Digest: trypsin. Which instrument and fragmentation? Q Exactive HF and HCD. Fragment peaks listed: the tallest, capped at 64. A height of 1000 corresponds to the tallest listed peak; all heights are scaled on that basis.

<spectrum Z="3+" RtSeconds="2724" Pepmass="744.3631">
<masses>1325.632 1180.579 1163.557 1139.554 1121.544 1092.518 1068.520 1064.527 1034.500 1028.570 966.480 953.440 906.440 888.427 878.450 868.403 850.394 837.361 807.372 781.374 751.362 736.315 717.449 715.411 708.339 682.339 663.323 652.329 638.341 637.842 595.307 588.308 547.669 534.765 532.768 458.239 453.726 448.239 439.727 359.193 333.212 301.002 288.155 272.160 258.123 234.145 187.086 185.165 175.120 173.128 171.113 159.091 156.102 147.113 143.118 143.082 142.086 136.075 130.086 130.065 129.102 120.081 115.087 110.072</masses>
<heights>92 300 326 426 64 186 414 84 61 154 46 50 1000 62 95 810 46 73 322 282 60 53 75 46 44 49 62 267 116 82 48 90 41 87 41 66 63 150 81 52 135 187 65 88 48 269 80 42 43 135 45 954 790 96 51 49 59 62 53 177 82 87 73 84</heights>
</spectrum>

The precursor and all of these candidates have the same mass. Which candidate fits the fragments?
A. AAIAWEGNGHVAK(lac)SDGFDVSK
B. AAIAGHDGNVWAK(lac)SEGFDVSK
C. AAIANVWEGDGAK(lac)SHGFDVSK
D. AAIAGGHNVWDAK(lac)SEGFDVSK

B, that is, AAIAGHDGNVWAK(lac)SEGFDVSK. Tally of matched b and y ions: 7 for A, 20 for B, 7 for C and 15 for D.

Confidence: 90%
What each peak is: 110.072 (imm(H)), 115.087 (a(2)), 120.081 (imm(F)), 129.102 (y(1)-H2O), 130.086 (y(1)-NH3), 143.082 (b(2)), 147.113 (y(1)), 159.091 (imm(W)), 234.145 (y(2)), 258.123 (internal WA), 272.160 (internal AK(lac)), 288.155 (internal K(lac)S), 333.212 (y(3)), 359.193 (internal AK(lac)S), 448.239 (y(4)), 453.726 (b(10)^2), 458.239 (internal WAK(lac)), 534.765 (y(9)^2), 595.307 (y(5)), 652.329 (y(6)), 663.323 (y(11)^2), 682.339 (b(13)^2), 781.374 (y(7)), 807.372 (b(9)), 850.394 (y(8)-H2O), 868.403 (y(8)), 878.450 (a(10)), 888.427 (b(10)-H2O), 906.440 (b(10)), 1064.527 (a(11)), 1068.520 (y(9)), 1092.518 (b(11)), 1121.544 (y(10)-H2O), 1139.554 (y(10)), 1163.557 (b(12)), 1325.632 (y(11))